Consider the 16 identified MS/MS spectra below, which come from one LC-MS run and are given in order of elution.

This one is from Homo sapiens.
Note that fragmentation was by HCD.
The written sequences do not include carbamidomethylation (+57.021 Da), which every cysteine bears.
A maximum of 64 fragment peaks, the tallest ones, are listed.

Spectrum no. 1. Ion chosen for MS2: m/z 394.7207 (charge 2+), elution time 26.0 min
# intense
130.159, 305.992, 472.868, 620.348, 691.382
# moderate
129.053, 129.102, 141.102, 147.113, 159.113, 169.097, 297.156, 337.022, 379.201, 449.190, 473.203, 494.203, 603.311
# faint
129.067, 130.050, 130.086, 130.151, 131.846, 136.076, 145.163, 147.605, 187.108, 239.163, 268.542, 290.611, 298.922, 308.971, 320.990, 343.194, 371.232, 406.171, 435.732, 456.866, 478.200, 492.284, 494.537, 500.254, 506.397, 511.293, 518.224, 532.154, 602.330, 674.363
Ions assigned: 147.11 y1 +K, 379.20 y3 +TM, 492.28 y4 +I, 620.35 y5 +Q, 691.38 y6 +A, 169.10 b2 +PA, 297.16 b3 +Q, 511.29 b5 +IT, 129.10 y1-18, 130.09 y1-17, 602.33 y5-18, 141.10 a2
Interpretation: PAQITMK 99%

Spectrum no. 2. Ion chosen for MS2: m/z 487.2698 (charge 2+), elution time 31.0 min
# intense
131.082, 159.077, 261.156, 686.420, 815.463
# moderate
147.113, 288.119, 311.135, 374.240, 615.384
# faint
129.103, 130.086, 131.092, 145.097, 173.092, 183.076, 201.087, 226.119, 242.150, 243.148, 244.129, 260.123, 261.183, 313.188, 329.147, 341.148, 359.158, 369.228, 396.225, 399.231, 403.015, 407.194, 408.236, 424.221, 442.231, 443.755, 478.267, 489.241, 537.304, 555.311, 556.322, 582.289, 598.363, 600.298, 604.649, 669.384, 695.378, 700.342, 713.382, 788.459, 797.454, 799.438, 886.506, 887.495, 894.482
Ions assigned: 147.11 y1 +K, 261.16 y2 +N, 374.24 y3 +L, 615.38 y5 +QL, 686.42 y6 +A, 815.46 y7 +E, 408.24 y7^2, 886.51 y8 +A, 443.76 y8^2, 159.08 b2 +SA, 288.12 b3 +E, 359.16 b4 +A, 600.30 b6 +QL, 713.38 b7 +L, 129.10 y1-18, 130.09 y1-17, 243.15 y2-18, 244.13 y2-17, 598.36 y5-17, 797.45 y7-18, 399.23 y7-18^2, 341.15 b4-18, 582.29 b6-18, 695.38 b7-18, 131.08 a2, 260.12 a3, 478.27 precursor-18^2, 173.09 internal AE-28, 183.08 internal AE-18, 201.09 internal AE, 242.15 internal QL, 311.14 internal EAQ-18, 313.19 internal AQL, 329.15 internal EAQ, 442.23 internal EAQL
Interpretation: SAEAQLLNK 99%

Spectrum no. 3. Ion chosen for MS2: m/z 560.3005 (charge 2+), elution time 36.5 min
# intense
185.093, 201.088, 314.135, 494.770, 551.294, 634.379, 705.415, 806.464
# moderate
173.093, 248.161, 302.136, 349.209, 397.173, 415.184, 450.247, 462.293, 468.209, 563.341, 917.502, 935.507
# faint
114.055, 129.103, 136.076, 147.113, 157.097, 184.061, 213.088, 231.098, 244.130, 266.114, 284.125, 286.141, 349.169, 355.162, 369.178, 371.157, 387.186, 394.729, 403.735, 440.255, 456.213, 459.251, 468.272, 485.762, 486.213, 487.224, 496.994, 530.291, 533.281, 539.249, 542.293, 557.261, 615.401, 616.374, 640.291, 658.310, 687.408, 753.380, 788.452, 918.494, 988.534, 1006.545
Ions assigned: 147.11 y1 +K, 248.16 y2 +T, 349.21 y3 +T, 462.29 y4 +L, 563.34 y5 +T, 634.38 y6 +A, 705.42 y7 +A, 806.46 y8 +T, 403.74 y8^2, 935.51 y9 +E, 1006.55 y10 +A, 114.06 b1 +(ac)-A, 185.09 b2 +A, 314.14 b3 +E, 415.18 b4 +T, 557.26 b6 +AA, 658.31 b7 +T, 129.10 y1-18, 616.37 y6-18, 687.41 y7-18, 788.45 y8-18, 394.73 y8-18^2, 917.50 y9-18, 459.25 y9-18^2, 988.53 y10-18, 494.77 y10-18^2, 397.17 b4-18, 468.21 b5-18, 539.25 b6-18, 640.29 b7-18, 753.38 b8-18, 157.10 a2, 286.14 a3, 387.19 a4, 551.29 precursor-18^2, 173.09 internal TA, 201.09 internal AE, 213.09 internal ET-18, 231.10 internal ET, 244.13 internal TAA, 284.13 internal AET-18, 302.14 internal AET
Interpretation: (ac)-AAETAATLTTK 99%

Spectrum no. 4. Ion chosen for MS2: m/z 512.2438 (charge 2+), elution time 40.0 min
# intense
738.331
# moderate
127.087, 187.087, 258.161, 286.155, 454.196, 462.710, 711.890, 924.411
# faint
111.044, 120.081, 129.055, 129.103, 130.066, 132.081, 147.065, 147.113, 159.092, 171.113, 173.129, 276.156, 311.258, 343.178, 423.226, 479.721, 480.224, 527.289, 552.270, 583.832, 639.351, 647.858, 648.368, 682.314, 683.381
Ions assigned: 147.11 y1 +K, 276.16 y2 +E, 423.23 y3 +F, 552.27 y4 +E, 738.33 y6 +GE, 924.41 y7 +W, 462.71 y7^2, 286.16 b2 +VW, 343.18 b3 +G, 129.10 y1-18, 454.20 y7-17^2, 258.16 a2, 120.08 imm F, 159.09 imm W
Interpretation: VWGEEFEK 99%

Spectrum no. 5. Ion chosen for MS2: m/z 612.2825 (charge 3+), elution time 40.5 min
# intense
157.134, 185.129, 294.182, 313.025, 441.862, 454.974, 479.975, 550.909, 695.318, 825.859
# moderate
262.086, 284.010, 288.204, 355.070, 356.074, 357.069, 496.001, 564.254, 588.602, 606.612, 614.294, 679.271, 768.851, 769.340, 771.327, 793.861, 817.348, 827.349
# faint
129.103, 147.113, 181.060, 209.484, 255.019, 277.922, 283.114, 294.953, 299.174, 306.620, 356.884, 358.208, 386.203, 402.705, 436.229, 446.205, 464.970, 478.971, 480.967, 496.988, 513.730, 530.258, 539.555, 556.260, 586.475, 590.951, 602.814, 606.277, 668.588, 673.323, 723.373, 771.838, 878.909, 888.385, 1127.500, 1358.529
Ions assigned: 147.11 y1 +K, 294.18 y2 +F, 673.32 y5 +TYD, 513.73 y8^2 +SEH, 1127.50 y9 +T, 564.25 y9^2, 695.32 y11^2 +YV, 768.85 y12^2 +M(ox), 825.86 y13^2 +N, 550.91 y13^3, 588.60 y14^3 +L, 185.13 b2 +AL, 299.17 b3 +N, 446.21 b4 +M(ox), 771.33 b13^2, 129.10 y1-18, 793.86 y13-64^2, 817.35 y13-17^2, 157.13 a2, 590.95 precursor-64^3, 606.28 precursor-18^3, 606.61 precursor-17^3, 262.09 internal NM(ox)
Interpretation: ALNM(ox)YVTSEHTYDFK 99%

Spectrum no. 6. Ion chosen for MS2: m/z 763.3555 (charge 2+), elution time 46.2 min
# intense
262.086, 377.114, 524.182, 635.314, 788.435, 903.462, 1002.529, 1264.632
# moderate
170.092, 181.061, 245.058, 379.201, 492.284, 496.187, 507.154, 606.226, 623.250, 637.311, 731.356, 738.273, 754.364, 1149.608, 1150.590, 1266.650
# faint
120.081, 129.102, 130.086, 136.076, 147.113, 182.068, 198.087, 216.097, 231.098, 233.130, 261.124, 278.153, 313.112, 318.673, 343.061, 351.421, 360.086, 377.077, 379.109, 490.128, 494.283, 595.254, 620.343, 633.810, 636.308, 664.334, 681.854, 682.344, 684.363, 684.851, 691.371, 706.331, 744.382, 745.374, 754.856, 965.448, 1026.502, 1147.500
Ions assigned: 147.11 y1 +K, 278.15 y2 +M, 379.20 y3 +T, 492.28 y4 +I, 620.34 y5 +Q, 788.44 y7 +PA, 903.46 y8 +D, 1002.53 y9 +V, 1149.61 y10 +F, 1264.63 y11 +D, 706.33 y12^2 +M(ox), 262.09 b2 +NM(ox), 377.11 b3 +D, 524.18 b4 +F, 623.25 b5 +V, 738.27 b6 +D, 1147.50 b10, 129.10 y1-18, 130.09 y1-17, 261.12 y2-17, 198.09 b2-64, 245.06 b2-17, 313.11 b3-64, 360.09 b3-17, 507.15 b4-17, 606.23 b5-17, 496.19 a4, 595.25 a5, 731.36 precursor-64^2, 120.08 imm F
Interpretation: NM(ox)DFVDPAQITMK 99%

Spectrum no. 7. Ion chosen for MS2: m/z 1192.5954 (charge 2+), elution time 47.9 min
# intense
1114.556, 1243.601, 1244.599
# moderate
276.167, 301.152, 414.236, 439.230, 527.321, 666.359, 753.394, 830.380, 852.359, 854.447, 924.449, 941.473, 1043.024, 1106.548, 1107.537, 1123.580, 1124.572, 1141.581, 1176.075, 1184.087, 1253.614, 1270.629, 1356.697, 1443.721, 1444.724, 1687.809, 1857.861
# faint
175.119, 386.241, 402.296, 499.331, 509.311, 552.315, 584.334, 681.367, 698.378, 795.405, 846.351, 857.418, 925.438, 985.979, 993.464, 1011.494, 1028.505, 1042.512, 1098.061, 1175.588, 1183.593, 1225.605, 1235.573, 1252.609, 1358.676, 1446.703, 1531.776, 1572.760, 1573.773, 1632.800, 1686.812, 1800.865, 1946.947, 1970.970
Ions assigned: 175.12 y1 +R, 276.17 y2 +T, 439.23 y3 +Y, 552.32 y4 +I, 666.36 y5 +N, 753.39 y6 +S, 854.45 y7 +T, 1114.56 y9 +PY, 1243.60 y10 +E, 1356.70 y11 +I, 1443.72 y12 +S, 1572.76 y13 +E, 1686.81 y14 +N, 1800.87 y15 +N, 1857.86 y16 +G, 1970.97 y17 +L, 985.98 y17^2, 1042.51 y18^2 +I, 1106.55 y19^2 +Q, 301.15 b3 +TAQ, 414.24 b4 +I, 527.32 b5 +L, 584.33 b6 +G, 698.38 b7 +N, 941.47 b9 +NE, 1028.51 b10 +S, 1141.58 b11 +I, 1270.63 b12 +E, 1225.61 y10-18, 509.31 b5-18, 681.37 b7-17, 795.41 b8-17, 924.45 b9-17, 1011.49 b10-17, 1123.58 b11-18, 1124.57 b11-17, 1252.61 b12-18, 1253.61 b12-17, 386.24 a4, 1183.59 precursor-18^2, 1184.09 precursor-17^2, 1244.60 y10 13C, 1444.72 y12 13C, 1687.81 y14 13C
Interpretation: TAQILGNNESIEPYTSNIYTR 99%

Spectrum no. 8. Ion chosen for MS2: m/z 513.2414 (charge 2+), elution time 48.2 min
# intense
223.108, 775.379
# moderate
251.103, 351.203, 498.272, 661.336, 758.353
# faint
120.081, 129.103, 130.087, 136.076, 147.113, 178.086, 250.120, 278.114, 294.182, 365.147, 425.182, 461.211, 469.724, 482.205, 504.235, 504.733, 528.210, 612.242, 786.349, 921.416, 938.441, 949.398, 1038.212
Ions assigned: 147.11 y1 +K, 294.18 y2 +F, 351.20 y3 +G, 498.27 y4 +F, 661.34 y5 +Y, 775.38 y6 +N, 938.44 y7 +Y, 469.72 y7^2, 251.10 b2 +SY, 365.15 b3 +N, 528.21 b4 +Y, 129.10 y1-18, 130.09 y1-17, 758.35 y6-17, 921.42 y7-17, 461.21 y7-17^2, 223.11 a2, 504.24 precursor-18^2, 504.73 precursor-17^2, 250.12 internal YN-28, 278.11 internal YN, 425.18 internal NYF, 482.21 internal NYFG, 120.08 imm F, 136.08 imm Y
Interpretation: SYNYFGFK 99%

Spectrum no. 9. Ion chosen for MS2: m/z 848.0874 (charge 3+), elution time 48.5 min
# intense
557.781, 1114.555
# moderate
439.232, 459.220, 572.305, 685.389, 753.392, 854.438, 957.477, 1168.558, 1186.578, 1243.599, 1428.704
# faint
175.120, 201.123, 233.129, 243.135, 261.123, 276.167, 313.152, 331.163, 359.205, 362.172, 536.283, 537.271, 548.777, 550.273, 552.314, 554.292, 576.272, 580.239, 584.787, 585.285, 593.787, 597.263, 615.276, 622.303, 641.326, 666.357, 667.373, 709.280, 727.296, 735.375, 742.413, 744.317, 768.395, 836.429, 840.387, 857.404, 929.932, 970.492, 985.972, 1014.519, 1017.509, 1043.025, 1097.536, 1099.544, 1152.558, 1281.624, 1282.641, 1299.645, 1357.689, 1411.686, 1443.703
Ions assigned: 175.12 y1 +R, 276.17 y2 +T, 439.23 y3 +Y, 552.31 y4 +I, 666.36 y5 +N, 753.39 y6 +S, 854.44 y7 +T, 1017.51 y8 +Y, 1114.56 y9 +P, 557.78 y9^2, 1243.60 y10 +E, 622.30 y10^2, 1443.70 y12 +SI, 985.97 y17^2, 331.16 b4, 459.22 b5 +Q, 572.31 b6 +I, 685.39 b7 +L, 742.41 b8 +G, 970.49 b10 +NN, 1099.54 b11 +E, 1186.58 b12 +S, 1299.65 b13 +I, 1428.70 b14 +E, 735.38 y6-18, 836.43 y7-18, 1097.54 y9-17, 548.78 y9-18^2, 313.15 b4-18, 554.29 b6-18, 667.37 b7-18, 1168.56 b12-18, 1282.64 b13-17, 1411.69 b14-17, 201.12 internal SI, 233.13 internal PY-28, 243.14 internal IE, 261.12 internal PY, 362.17 internal PYT
Interpretation: ASTAQILGNNESIEPYTSNIYTR 99%

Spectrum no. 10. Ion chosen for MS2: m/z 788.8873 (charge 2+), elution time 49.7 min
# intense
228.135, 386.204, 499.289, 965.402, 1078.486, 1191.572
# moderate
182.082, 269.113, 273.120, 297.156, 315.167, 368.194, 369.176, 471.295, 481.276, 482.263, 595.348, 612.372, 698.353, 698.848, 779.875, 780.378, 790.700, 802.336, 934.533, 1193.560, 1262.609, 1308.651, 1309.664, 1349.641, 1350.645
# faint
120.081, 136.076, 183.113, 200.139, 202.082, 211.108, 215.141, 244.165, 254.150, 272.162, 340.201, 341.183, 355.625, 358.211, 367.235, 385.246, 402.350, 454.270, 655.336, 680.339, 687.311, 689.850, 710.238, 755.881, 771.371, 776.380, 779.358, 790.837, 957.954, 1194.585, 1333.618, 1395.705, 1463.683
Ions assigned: 182.08 y1 +Y, 269.11 y2 +S, 687.31 y5 +RDF, 802.34 y6 +D, 965.40 y7 +Y, 1078.49 y8 +I, 1191.57 y9 +I, 1262.61 y10 +A, 1349.64 y11 +S, 1463.68 y12 +N, 228.14 b2 +LN, 315.17 b3 +S, 386.20 b4 +A, 499.29 b5 +I, 612.37 b6 +I, 1308.65 b11, 1395.71 b12 +S, 698.35 b12^2, 211.11 b2-17, 297.16 b3-18, 368.19 b4-18, 369.18 b4-17, 481.28 b5-18, 482.26 b5-17, 595.35 b6-17, 200.14 a2, 358.21 a4, 471.30 a5, 779.88 precursor-18^2, 780.38 precursor-17^2, 202.08 internal NS, 254.15 internal SAI-18, 272.16 internal SAI, 273.12 internal NSA, 385.25 internal SAII, 120.08 imm F, 136.08 imm Y, 1309.66 b11 13C, 1350.65 y11 13C
Interpretation: LNSAIIYDRDFSY 99%

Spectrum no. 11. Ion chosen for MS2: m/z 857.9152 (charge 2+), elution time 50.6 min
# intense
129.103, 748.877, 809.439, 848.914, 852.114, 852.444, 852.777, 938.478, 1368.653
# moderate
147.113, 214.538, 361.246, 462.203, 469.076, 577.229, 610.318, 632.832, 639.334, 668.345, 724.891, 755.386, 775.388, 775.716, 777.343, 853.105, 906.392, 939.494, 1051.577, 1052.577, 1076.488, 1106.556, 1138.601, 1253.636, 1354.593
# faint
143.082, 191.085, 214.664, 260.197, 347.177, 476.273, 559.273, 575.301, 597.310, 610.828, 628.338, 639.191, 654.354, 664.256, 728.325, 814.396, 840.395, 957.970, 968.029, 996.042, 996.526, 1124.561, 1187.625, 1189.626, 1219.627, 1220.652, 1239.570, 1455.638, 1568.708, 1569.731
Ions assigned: 147.11 y1 +K, 260.20 y2 +L, 361.25 y3 +T, 476.27 y4 +D, 639.33 y5 +Y, 809.44 y7 +GI, 938.48 y8 +E, 1051.58 y9 +I, 1138.60 y10 +S, 1253.64 y11 +D, 1368.65 y12 +D, 748.88 y13^2 +K, 814.40 y14^2 +M, 347.18 b3 +SMK, 462.20 b4 +D, 577.23 b5 +D, 664.26 b6 +S, 777.34 b7 +I, 906.39 b8 +E, 1076.49 b10 +GI, 1239.57 b11 +Y, 1354.59 b12 +D, 1455.64 b13 +T, 728.33 b13^2, 1568.71 b14 +L, 129.10 y1-18, 191.09 a2, 848.91 precursor-18^2, 1052.58 y9 13C
Interpretation: SMKDDSIEGIYDTLK 99%

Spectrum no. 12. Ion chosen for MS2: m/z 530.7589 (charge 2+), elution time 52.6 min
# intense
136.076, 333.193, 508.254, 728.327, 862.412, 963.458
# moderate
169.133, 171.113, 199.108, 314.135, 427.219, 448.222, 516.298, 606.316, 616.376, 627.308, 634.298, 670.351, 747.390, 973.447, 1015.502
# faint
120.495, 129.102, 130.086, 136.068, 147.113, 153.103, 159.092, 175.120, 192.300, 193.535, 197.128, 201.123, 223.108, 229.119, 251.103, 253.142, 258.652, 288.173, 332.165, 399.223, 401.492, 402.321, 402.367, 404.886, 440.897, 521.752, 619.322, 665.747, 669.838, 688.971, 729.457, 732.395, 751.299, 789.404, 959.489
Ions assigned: 147.11 y1 +K, 333.19 y2 +W, 448.22 y3 +D, 634.30 y4 +W, 747.39 y5 +L, 862.41 y6 +D, 963.46 y7 +T, 199.11 b2 +PT, 314.14 b3 +D, 427.22 b4 +L, 728.33 b6 +WD, 129.10 y1-18, 130.09 y1-17, 171.11 a2, 399.22 a4, 521.75 precursor-18^2, 201.12 internal DL-28, 229.12 internal DL, 159.09 imm W
Interpretation: PTDLWDWK 99%

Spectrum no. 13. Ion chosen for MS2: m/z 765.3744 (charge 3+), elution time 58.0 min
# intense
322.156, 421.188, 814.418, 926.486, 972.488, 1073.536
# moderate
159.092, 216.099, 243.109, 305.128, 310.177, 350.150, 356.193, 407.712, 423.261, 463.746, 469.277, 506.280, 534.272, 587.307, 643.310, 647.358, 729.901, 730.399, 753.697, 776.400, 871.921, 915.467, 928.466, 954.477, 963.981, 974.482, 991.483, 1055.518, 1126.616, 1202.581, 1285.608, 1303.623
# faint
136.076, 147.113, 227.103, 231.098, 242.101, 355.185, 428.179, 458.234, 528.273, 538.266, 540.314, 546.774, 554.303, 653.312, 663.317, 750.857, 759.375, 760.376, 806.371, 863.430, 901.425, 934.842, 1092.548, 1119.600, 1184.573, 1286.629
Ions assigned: 147.11 y1 +K, 310.18 y2 +Y, 423.26 y3 +L, 554.30 y4 +M, 814.42 y6 +PY, 407.71 y6^2, 915.47 y7 +T, 458.23 y7^2, 972.49 y8 +G, 1073.54 y9 +T, 1202.58 y10 +E, 1303.62 y11 +T, 350.15 b2 +WY, 421.19 b3 +A, 534.27 b4 +I, 647.36 b5 +I, 776.40 b6 +E, 863.43 b7 +S, 991.48 b8 +Q, 1092.55 b9 +T, 954.48 y8-18, 1055.52 y9-18, 1184.57 y10-18, 1285.61 y11-18, 643.31 y11-18^2, 750.86 y13-18^2, 871.92 y15-18^2, 928.47 y16-18^2, 963.98 y17-18^2, 322.16 a2, 506.28 a4, 759.38 precursor-18^3, 216.10 internal SQ, 231.10 internal TE, 136.08 imm Y, 159.09 imm W
Interpretation: WYAIIESQTETGTPYMLYK 99%

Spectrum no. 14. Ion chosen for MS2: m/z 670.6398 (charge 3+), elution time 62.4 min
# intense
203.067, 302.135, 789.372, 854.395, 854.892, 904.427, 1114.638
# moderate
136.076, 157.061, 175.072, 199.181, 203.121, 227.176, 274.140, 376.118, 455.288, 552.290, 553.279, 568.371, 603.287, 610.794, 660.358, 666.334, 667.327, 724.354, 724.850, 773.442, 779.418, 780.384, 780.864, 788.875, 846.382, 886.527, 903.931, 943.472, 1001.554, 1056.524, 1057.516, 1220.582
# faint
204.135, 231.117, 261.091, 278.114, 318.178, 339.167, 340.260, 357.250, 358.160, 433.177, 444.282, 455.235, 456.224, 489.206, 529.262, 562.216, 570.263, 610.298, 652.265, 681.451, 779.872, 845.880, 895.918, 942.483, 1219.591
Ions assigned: 204.14 y2 +GK, 318.18 y3 +N, 455.24 y4 +H, 552.29 y5 +P, 666.33 y6 +N, 779.42 y7 +I, 942.48 y8 +Y, 1057.52 y9 +N(deam), 529.26 y9^2, 1220.58 y10 +Y, 610.79 y10^2, 667.33 y11^2 +L, 724.85 y12^2 +D, 789.37 y13^2 +E, 854.89 y14^2 +M, 570.26 y14^3, 904.43 y15^2 +V, 603.29 y15^3, 203.07 b2 +SD, 302.14 b3 +V, 433.18 b4 +M, 562.22 b5 +E, 780.86 y13-17^2, 845.88 y14-18^2, 846.38 y14-17^2, 895.92 y15-17^2, 175.07 a2, 274.14 a3, 203.12 internal VM-28, 231.12 internal VM, 261.09 internal ME, 358.16 internal EDL, 376.12 internal MED, 489.21 internal MEDL, 136.08 imm Y
Interpretation: SDVMEDLYN(deam)YINPHNGK 85%

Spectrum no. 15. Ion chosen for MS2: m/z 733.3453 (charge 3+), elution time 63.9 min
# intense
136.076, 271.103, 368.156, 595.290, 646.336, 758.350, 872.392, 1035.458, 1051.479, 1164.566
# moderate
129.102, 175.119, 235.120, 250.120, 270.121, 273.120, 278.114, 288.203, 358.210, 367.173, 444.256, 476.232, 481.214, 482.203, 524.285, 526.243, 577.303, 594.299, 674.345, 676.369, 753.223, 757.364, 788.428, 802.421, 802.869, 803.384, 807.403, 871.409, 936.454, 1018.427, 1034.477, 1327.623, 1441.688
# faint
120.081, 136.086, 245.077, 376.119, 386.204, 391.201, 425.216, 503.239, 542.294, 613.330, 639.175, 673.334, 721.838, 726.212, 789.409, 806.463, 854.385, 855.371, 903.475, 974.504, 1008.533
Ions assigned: 270.12 y2 +HN, 367.17 y3 +P, 481.21 y4 +N, 594.30 y5 +I, 757.36 y6 +Y, 871.41 y7 +N, 1034.48 y8 +Y, 1035.46 y17^2, 577.30 b5, 676.37 b6 +V, 807.40 b7 +M, 936.45 b8 +E, 1051.48 b9 +D, 526.24 b9^2, 1164.57 b10 +L, 1327.62 b11 +Y, 1441.69 b12 +N, 802.87 b13^2 +Y, 854.39 y7-17, 358.21 b3-17, 444.26 b4-18, 789.41 b7-18, 235.12 internal PH, 245.08 internal ED, 250.12 internal YN-28, 278.11 internal YN, 376.12 internal MED, 391.20 internal LYN, 120.08 imm F, 136.08 imm Y
Interpretation: KVFSDVMEDLYNYINPHN 99%

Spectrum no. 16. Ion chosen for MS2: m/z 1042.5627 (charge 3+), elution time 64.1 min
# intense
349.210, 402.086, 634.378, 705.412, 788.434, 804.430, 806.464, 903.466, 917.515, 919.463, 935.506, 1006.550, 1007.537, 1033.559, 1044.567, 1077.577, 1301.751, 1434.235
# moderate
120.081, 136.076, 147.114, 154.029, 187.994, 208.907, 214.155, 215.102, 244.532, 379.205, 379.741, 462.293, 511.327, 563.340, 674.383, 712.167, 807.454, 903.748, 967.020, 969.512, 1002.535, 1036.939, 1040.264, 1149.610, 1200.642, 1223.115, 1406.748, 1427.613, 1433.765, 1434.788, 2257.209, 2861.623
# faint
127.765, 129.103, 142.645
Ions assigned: 147.11 y1 +K, 349.21 y3 +TT, 462.29 y4 +L, 563.34 y5 +T, 634.38 y6 +A, 705.41 y7 +A, 806.46 y8 +T, 935.51 y9 +E, 1006.55 y10 +A, 1406.75 y14, 1433.77 y28^2, 1077.58 b10, 129.10 y1-18, 967.02 y19-17^2, 1044.57 y21-18^2, 1002.54 b9-18, 136.08 imm Y
Interpretation: MKVIQGLYSGVTTVELDTLAAETAATLTTK 90%